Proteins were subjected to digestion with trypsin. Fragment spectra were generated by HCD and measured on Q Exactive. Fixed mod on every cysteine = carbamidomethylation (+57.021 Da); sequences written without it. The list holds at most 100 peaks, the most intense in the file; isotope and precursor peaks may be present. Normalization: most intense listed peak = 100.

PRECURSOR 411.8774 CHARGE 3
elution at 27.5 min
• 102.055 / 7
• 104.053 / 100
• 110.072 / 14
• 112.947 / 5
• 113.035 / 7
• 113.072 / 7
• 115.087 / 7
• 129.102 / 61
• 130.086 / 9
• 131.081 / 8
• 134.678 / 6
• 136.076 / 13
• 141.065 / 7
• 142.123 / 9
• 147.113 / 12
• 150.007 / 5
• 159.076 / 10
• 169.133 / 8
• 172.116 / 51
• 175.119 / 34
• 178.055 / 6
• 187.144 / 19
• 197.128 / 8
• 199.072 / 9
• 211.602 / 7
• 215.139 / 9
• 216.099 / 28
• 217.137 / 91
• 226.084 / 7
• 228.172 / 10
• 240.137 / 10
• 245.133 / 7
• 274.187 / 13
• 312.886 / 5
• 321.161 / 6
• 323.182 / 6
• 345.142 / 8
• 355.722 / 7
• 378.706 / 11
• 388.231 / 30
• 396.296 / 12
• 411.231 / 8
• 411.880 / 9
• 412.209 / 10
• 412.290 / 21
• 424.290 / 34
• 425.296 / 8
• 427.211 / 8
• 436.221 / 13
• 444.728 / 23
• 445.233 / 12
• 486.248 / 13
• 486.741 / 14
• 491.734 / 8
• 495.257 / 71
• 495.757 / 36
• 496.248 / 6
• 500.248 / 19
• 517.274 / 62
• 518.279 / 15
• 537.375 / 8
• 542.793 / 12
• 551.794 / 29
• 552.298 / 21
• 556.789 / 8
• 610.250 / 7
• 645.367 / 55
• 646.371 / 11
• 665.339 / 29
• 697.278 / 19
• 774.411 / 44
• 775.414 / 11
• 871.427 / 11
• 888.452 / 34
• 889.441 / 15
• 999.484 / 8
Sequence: MLTNEKENVR - very likely
PTMs: none
Elemental formula: C50H88N16O18S
Precursor error: -6.4 ppm
Share of listed intensity explained: 63%
Bond coverage: 9 of 9
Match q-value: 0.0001
Residues whose order the peaks leave open: none
Fragment matches: 175.119 -> y1, 274.187 -> y2, 388.231 -> y3, 517.274 -> y4, 645.367 -> y5, 323.182 -> y5++, 774.411 -> y6, 888.452 -> y7, 444.728 -> y7++, 495.257 -> y8++, 551.794 -> y9++, 245.133 -> b2, 500.248 -> y4-NH3, 378.706 -> y6-H2O++, 871.427 -> y7-NH3, 436.221 -> y7-NH3++, 486.248 -> y8-H2O++, 486.741 -> y8-NH3++, 542.793 -> y9-H2O++, 217.137 -> a2, 411.880 -> p+++, 187.144 -> internal-LT-CO, 197.128 -> internal-LT-H2O, 215.139 -> internal-LT, 216.099 -> internal-TN, 345.142 -> internal-TNE, 102.055 -> imm E, 104.053 -> imm M, 445.233 -> y7++ isotope, 495.757 -> y8++ isotope, 518.279 -> y4 isotope, 552.298 -> y9++ isotope, 646.371 -> y5 isotope, 775.414 -> y6 isotope